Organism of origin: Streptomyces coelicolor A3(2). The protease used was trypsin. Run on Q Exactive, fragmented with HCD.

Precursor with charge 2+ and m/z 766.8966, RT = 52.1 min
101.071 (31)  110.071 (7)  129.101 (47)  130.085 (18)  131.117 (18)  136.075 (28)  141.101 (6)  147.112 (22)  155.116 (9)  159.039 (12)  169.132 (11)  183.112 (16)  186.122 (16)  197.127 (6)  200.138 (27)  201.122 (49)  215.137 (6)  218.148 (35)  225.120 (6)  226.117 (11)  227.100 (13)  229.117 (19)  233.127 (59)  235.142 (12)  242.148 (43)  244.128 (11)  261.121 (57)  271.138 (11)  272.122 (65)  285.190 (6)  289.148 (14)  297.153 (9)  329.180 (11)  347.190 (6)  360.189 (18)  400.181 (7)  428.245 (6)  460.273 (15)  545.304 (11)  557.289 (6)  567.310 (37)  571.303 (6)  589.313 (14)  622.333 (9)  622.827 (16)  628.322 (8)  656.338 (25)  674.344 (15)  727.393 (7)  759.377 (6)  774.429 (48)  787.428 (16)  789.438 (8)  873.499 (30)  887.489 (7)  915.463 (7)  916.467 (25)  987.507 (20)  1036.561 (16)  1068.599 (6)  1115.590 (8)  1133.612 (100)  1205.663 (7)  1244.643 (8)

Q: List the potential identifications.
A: (carb)-DLQPYVGKELEAK
Estimated confidence: 90%
Not ruled out: none found

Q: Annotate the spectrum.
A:
101.071  Imm-Q
129.101  y1-H2O
130.085  y1-NH3
136.075  Imm-Y
147.112  y1
159.039  b1
186.122  int GK
200.138  y2-H2O
201.122  y2-NH3
218.148  y2
226.117  int QP
233.127  int PY-CO
242.148  int LQ
244.128  a2
261.121  int PY
272.122  b2
285.190  int VGK
329.180  y3-H2O
347.190  y3
360.189  int PYV
400.181  b3
428.245  y8-H2O²⁺
460.273  y4
545.304  int PYVGK
567.310  y10²⁺
571.303  y5-H2O
589.313  y5
622.333  y11-H2O²⁺
622.827  y11-NH3²⁺
674.344  int PYVGKE
774.429  y7
873.499  y8
1036.561  y9
1133.612  y10
1244.643  y11-NH3

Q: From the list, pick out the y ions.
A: y1, y2, y3, y4, y5, y7, y8, y9 and y10.

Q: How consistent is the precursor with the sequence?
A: The expected m/z is 766.9014, making the error -6.2 ppm.

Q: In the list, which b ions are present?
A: b1, b2 and b3.

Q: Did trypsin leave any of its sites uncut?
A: The count is 1, after K8.